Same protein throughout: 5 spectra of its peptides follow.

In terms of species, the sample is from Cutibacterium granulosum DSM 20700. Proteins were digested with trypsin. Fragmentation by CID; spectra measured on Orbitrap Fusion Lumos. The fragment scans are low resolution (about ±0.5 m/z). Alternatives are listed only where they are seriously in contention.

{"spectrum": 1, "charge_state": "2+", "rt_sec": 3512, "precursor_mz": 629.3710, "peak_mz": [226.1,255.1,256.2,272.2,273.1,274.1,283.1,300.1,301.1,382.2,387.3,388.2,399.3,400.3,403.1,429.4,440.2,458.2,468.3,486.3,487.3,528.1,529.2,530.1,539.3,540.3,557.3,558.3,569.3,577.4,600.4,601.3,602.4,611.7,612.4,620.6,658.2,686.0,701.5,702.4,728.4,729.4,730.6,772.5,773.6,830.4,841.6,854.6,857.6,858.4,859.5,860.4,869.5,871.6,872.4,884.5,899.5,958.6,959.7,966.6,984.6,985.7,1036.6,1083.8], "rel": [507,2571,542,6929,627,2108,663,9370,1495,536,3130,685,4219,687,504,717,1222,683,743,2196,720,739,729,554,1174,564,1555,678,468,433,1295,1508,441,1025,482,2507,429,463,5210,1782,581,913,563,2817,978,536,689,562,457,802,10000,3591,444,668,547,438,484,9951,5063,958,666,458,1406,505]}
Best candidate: WLVSATNVLVR (prob. 99%)
Peak annotations: 272.2: a2, 274.1: y2, 300.1: b2, 387.3: y3, 388.2: y3 isotope, 399.3: b3, 400.3: b3 isotope, 458.2: a4, 468.3: b4-H2O, 486.3: b4 or y4, 539.3: b5-H2O, 540.3: b5-H2O isotope, 557.3: b5, 558.3: b5 isotope, 600.4: y5, 620.6: parent-H2O²⁺, 658.2: b6, 701.5: y6, 702.4: y6 isotope, 772.5: y7, 773.6: y7 isotope, 841.6: y8-H2O, 859.5: y8, 860.4: y8 isotope, 871.6: b8, 958.6: y9, 959.7: y9 isotope, 966.6: b9-H2O, 984.6: b9, 985.7: b9 isotope

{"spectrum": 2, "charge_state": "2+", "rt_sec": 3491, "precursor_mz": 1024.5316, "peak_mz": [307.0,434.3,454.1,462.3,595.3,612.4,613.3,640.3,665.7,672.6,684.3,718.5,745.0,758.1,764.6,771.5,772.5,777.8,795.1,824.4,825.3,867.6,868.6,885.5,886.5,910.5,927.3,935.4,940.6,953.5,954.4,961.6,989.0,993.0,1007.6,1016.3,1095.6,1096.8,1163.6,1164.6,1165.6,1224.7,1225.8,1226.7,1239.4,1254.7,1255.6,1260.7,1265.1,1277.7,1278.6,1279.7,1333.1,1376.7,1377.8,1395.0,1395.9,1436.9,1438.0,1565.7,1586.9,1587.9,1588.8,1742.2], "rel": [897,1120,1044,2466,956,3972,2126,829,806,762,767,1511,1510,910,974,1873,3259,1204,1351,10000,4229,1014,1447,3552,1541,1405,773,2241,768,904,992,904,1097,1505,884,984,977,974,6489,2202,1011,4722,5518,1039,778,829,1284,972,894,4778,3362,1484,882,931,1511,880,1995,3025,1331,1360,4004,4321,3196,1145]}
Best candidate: KYGLPLVNPIEPDGTFC(+57.02)K (prob. 99%)
Peak annotations: 307.0: y2, 434.3: a4, 454.1: y3, 462.3: b4, 595.3: y5-NH3, 612.4: y5, 613.3: y5 isotope, 672.6: b6, 771.5: b7, 824.4: y7, 825.3: y7 isotope, 867.6: b8-H2O, 868.6: b8-NH3, 885.5: b8, 886.5: b8 isotope, 935.4: y8-H2O, 953.5: y8, 1095.6: b10, 1163.6: y10, 1164.6: y10 isotope, 1224.7: b11, 1277.7: y11, 1278.6: y11 isotope, 1376.7: y12, 1436.9: b13, 1438.0: b13 isotope, 1586.9: y14, 1587.9: y14 isotope

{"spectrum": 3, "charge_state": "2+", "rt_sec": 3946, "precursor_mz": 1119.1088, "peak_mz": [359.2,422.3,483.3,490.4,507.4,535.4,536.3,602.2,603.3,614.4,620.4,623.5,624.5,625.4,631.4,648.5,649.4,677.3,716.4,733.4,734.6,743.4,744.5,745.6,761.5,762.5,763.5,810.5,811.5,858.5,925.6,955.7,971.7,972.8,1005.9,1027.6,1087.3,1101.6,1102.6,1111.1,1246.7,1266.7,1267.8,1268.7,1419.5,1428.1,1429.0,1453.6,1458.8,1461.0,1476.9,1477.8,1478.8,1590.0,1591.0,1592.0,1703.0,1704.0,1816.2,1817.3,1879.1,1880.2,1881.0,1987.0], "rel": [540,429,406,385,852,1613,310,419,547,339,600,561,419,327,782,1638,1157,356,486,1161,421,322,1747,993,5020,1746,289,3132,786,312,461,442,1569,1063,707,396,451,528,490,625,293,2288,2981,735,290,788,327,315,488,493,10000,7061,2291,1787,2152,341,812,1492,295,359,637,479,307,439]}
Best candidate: HLGNILLPIPLMDAHGADALR (prob. 90%)
Peak annotations: 359.2: y3, 422.3: b4, 507.4: a5, 535.4: b5, 536.3: b5 isotope, 620.4: a6, 631.4: b6-NH3, 648.5: b6, 733.4: a7, 744.5: b7-NH3, 745.6: b7-NH3 isotope, 761.5: b7, 762.5: b7 isotope, 810.5: y8, 811.5: y8 isotope, 858.5: b8, 925.6: y9, 971.7: b9, 972.8: b9 isotope, 1266.7: y12, 1428.1: b13, 1429.0: b13 isotope, 1458.8: y14-H2O, 1476.9: y14, 1477.8: y14 isotope, 1590.0: y15, 1591.0: y15 isotope, 1703.0: y16, 1816.2: y17, 1817.3: y17 isotope, 1879.1: b18, 1880.2: b18 isotope

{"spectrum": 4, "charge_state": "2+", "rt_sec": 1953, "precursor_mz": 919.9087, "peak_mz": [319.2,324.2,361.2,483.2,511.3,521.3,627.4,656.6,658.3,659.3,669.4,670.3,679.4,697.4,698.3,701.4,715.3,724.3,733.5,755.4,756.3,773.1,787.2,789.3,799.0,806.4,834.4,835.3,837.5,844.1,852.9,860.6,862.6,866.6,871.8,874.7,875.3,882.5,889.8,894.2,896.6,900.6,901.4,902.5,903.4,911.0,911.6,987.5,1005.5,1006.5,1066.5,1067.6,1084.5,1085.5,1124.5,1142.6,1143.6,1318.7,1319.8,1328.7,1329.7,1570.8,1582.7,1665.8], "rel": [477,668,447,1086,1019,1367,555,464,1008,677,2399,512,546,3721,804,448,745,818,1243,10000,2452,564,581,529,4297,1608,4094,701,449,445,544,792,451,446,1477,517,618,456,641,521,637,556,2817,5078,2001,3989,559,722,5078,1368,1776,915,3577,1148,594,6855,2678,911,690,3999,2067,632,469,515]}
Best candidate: LEMHWHSYPHC(+57.02)WR (prob. 99%)
Peak annotations: 361.2: y2, 483.2: a4, 511.3: b4, 521.3: y3, 658.3: y4, 669.4: a5, 679.4: b5-H2O, 697.4: b5, 698.3: b5 isotope, 724.3: y10-H2O²⁺, 733.5: y10²⁺, 755.4: y5, 756.3: y5 isotope, 799.0: y11²⁺, 806.4: a6, 834.4: b6, 835.3: b6 isotope, 901.4: y6-NH3, 911.0: parent-H2O²⁺, 987.5: y7-H2O, 1005.5: y7, 1006.5: y7 isotope, 1066.5: b8-H2O, 1067.6: b8-H2O isotope, 1084.5: b8, 1085.5: b8 isotope, 1124.5: y8-H2O, 1142.6: y8, 1143.6: y8 isotope, 1318.7: b10, 1319.8: b10 isotope, 1328.7: y9, 1329.7: y9 isotope

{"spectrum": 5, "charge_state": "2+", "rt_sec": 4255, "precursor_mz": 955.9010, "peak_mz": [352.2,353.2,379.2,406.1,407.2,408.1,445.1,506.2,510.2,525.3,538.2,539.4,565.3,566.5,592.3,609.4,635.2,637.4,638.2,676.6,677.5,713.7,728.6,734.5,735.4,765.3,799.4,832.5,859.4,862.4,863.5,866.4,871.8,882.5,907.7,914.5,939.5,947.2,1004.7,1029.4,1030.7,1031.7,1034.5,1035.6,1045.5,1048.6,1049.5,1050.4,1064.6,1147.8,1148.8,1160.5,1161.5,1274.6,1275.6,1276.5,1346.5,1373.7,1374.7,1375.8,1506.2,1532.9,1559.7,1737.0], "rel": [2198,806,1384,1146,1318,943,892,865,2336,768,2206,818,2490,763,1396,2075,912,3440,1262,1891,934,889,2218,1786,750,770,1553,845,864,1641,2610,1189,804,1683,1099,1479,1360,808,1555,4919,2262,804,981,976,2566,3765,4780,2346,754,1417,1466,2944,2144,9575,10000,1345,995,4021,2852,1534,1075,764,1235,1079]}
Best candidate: MGYWVNMDDAYWTMK (prob. 99%)
Peak annotations: 352.2: b3, 379.2: y3, 510.2: a4, 538.2: b4, 539.4: b4 isotope, 565.3: y4, 566.5: y4 isotope, 609.4: a5, 637.4: b5, 638.2: b5 isotope, 728.6: y5, 734.5: b6-NH3, 735.4: b6-NH3 isotope, 799.4: y6, 882.5: b7, 914.5: y7, 947.2: parent-H2O²⁺, 1029.4: y8, 1160.5: y9, 1161.5: y9 isotope, 1274.6: y10, 1346.5: b11, 1373.7: y11, 1374.7: y11 isotope, 1532.9: b12, 1559.7: y12

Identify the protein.
Isoleucine--tRNA ligase (ileS, A0A9X5LTS6).

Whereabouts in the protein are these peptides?
MGYWVNMDDAYWTMK (147-161), KYGLPLVNPIEPDGTFCK (376-393), LEMHWHSYPHCWR (423-435), HLGNILLPIPLMDAHGADALR (640-660), WLVSATNVLVR (780-790).

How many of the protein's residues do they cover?
7%, that is 78 of 1136 residues.